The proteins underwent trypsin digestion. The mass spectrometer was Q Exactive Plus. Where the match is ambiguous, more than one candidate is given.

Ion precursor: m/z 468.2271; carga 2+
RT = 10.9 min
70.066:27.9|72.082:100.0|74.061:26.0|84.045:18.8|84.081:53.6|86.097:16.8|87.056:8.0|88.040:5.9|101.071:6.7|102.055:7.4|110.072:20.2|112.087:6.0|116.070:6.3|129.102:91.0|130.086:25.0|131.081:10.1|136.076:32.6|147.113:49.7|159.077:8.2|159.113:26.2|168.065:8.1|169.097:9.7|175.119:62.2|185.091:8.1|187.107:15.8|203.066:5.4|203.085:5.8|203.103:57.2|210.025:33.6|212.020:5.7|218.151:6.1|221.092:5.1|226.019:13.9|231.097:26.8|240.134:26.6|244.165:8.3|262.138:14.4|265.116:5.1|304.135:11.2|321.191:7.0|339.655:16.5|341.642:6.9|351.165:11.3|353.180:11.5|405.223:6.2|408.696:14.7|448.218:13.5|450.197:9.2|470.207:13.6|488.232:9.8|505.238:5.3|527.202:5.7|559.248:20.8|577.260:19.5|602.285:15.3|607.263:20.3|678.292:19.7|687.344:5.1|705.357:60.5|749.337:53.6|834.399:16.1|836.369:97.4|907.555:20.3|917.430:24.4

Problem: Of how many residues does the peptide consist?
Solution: 7 residues.

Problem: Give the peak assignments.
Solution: 147.113 is y1 +K, 262.138 is y2 +D, 448.218 is y3 +W, 577.260 is y4 +E, 705.357 is y5 +K, 353.180 is y5++, 834.399 is y6 +E, 231.097 is b2 +TE, 488.232 is b4 +KE, 129.102 is y1-H2O, 130.086 is y1-NH3, 559.248 is y4-H2O, 687.344 is y5-H2O, 408.696 is y6-H2O++, 74.061 is a1, 203.103 is a2, 84.045 is immonium E-H2O, 84.081 is immonium K-NH3, 88.040 is immonium D, 102.055 is immonium E

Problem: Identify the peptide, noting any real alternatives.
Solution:
1. TEKEWDK (confidence 99%)

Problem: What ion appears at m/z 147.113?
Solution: Peak at m/z 147.113, assigned y1: the last residue (K), charge 1+.

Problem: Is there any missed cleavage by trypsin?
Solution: Missed after K3; count 1.

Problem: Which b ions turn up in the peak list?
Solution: b2 and b4.

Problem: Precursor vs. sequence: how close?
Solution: Against the calculated m/z of 468.2271, the error is 0.0 ppm.